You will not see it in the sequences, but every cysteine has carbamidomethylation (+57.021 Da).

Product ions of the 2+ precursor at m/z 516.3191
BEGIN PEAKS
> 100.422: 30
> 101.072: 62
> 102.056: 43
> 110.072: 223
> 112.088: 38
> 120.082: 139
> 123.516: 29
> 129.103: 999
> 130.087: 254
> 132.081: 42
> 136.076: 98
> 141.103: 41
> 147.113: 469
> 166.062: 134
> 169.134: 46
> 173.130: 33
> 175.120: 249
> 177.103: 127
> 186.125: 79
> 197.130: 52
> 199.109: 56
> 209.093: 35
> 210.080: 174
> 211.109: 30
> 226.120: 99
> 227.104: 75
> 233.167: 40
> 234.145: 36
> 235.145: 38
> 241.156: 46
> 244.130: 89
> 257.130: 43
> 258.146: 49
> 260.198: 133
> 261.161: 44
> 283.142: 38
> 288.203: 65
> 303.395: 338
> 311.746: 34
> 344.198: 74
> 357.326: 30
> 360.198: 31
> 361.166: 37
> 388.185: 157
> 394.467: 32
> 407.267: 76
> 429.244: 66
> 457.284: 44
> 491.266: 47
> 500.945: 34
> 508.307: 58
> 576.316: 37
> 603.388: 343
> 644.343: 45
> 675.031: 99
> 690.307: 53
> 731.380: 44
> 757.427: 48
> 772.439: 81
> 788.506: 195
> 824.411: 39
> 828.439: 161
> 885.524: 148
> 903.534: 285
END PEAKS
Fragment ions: y1 +K (147.113); y2 +L (260.198); y3 +F (407.267); y5 +PV (603.388); y7 +GK (788.506); y8 +D (903.534); b2 +KD (244.130); b4 +GK (429.244); b7 +PVF (772.439); b8 +L (885.524); y1-H2O (129.103); y1-NH3 (130.087); b2-H2O (226.120); b2-NH3 (227.104); b3-H2O (283.142); internal-PVF (344.198); internal-PVFL (457.284); immonium F (120.082)
Proposed peptides:
* KDGKPVFLK | 0.99
PTMs: none
Formula: C49H82N12O12
Theoretical neutral mass: 1030.6175 Da
Precursor error: +5.9 ppm
Explained intensity: 52%
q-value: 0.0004
Stretches of unproven order: G3-K4, P5-V6

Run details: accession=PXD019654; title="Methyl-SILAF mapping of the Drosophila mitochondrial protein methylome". Sample source (organism): Drosophila melanogaster. The protease here was trypsin. Spectra were acquired by HCD fragmentation.